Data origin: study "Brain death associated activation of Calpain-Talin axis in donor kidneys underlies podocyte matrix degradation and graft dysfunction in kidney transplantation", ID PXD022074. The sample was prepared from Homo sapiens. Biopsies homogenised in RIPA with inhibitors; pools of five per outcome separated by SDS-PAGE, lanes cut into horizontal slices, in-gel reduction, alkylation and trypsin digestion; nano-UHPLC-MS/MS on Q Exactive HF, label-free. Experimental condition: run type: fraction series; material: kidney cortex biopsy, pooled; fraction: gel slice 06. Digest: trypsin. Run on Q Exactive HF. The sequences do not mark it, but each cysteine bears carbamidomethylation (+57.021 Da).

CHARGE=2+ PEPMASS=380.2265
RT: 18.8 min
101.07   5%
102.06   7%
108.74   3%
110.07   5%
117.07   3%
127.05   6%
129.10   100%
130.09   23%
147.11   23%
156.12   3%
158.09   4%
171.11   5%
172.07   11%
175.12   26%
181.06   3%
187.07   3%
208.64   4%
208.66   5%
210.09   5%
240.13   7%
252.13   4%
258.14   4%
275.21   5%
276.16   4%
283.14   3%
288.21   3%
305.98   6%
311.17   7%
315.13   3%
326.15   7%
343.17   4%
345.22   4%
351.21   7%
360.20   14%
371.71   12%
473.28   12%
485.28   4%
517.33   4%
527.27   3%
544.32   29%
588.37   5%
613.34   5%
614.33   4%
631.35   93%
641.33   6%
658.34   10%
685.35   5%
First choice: KSAIGQR (confidence 99%)
Calculated mass: 758.4399 Da
Error: -1.9 ppm
Backbone bonds with an ion: 5 of 6
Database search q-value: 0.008
Organism: Homo sapiens
Matched peaks:
101.07: immonium Q
158.09: y1-NH3
175.12: y1
343.17: y3-NH3
360.20: y3
371.71: prec-NH3++
473.28: y4
544.32: y5
613.34: y6-H2O
614.33: y6-NH3
631.35: y6